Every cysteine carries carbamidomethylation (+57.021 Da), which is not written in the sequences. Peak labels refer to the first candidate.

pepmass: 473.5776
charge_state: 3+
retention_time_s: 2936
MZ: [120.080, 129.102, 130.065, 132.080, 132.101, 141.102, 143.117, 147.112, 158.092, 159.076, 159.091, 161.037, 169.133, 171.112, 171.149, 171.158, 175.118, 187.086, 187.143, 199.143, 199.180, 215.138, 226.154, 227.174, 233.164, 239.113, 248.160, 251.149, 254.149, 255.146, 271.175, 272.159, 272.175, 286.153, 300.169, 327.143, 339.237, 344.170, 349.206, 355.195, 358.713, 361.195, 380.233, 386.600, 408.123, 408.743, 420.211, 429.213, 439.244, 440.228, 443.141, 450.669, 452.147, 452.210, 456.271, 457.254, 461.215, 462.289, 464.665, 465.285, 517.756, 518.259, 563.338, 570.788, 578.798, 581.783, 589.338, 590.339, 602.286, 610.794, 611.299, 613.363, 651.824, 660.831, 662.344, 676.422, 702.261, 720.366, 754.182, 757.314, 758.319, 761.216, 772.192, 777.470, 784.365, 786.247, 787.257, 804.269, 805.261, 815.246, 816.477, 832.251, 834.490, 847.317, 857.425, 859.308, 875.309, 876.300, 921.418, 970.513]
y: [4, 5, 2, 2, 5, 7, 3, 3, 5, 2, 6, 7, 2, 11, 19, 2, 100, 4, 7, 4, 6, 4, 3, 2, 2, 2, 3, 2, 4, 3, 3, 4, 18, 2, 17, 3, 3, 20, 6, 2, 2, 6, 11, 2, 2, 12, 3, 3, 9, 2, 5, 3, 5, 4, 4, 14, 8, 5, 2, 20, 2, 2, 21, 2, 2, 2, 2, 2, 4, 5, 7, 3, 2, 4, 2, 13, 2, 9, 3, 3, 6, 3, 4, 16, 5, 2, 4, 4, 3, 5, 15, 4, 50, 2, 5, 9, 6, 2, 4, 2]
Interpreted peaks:
m/z 175.118: y1
m/z 272.175: y2
m/z 784.365: y6
m/z 921.418: y7
m/z 461.215: y7²⁺
m/z 517.756: y8²⁺
m/z 610.794: y9²⁺
m/z 199.143: b2
m/z 158.092: y1-NH3
m/z 255.146: y2-NH3
m/z 720.366: y6-CH4SO
m/z 857.425: y7-CH4SO
m/z 429.213: y7-CH4SO²⁺
m/z 452.210: y7-H2O²⁺
m/z 578.798: y9-CH4SO²⁺
m/z 602.286: y9-NH3²⁺
m/z 651.824: y10-NH3²⁺
m/z 171.149: a2
m/z 159.091: W immonium
m/z 611.299: y9²⁺ isotope
Interpretation: VVWIHTM[+15.9949]YTPR
Assignment confidence: 0.98
Other candidates: none
Calculated monoisotopic mass: 1417.7176 Da
Mass error: -4.7 ppm
Share of listed intensity explained: 32%
Precursor neutral mass: 1417.711 Da

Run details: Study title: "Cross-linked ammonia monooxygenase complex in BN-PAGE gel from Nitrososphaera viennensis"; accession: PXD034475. Source organism: Nitrososphaera viennensis EN76. Experimental condition: strain: EN76; material: membrane protein complex (ammonia monooxygenase band); treatment: DSSO cross-linking; medium: freshwater medium with ammonium chloride and pyruvate, continuous culture; extract: DDM membrane extract, BN-PAGE band 7. Cleavage enzyme: trypsin. The peptide ions were fragmented by HCD; the mass spectrometer was Q Exactive HF.